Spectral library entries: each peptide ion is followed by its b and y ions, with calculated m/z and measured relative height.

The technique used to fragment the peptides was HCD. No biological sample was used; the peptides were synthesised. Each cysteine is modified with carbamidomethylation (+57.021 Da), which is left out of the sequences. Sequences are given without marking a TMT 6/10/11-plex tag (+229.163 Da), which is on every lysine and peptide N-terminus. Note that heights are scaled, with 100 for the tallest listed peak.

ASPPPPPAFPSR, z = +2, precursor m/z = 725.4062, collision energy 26
175.119:6 y1
301.207:40 b1
359.204:6 y3
388.239:100 b2
434.737:10 y8²⁺
483.264:13 y9²⁺
485.292:5 b3
506.272:2 y4
531.790:36 y10²⁺
575.306:3 y11²⁺
582.345:3 b4
674.362:4 y6
771.415:7 y7
868.468:14 y8
944.540:4 b8
965.520:29 y9
1062.573:95 y10
1091.609:13 b9
1149.605:38 y11
1275.693:4 b11

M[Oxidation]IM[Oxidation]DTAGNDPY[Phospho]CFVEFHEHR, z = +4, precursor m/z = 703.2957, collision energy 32
175.119:30 y1
289.643:5 y4²⁺
312.178:24 y2
363.178:6 y5²⁺
377.206:16 b1
427.699:15 y6²⁺
441.220:16 y3
477.233:6 y7²⁺
490.290:39 b2
534.218:62 y11³⁺
550.767:9 y8²⁺
572.561:7 y12³⁺
578.279:15 y4
637.325:24 b3
725.348:16 y5
800.824:100 y11²⁺
853.400:14 b5
854.390:30 y6
858.337:10 y12²⁺
924.437:9 b6
943.869:23 y14²⁺
953.459:15 y7
979.388:10 y15²⁺
1260.558:10 y9

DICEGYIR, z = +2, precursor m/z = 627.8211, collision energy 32
175.119:100 y1
288.203:4 y2
345.197:30 b1
451.266:1 y3
458.281:11 b2
508.288:39 y4
618.312:21 b3
637.330:4 y5
747.354:27 b4
797.361:12 y6
804.376:44 b5
910.445:35 y7
967.439:51 b6
1080.523:23 b7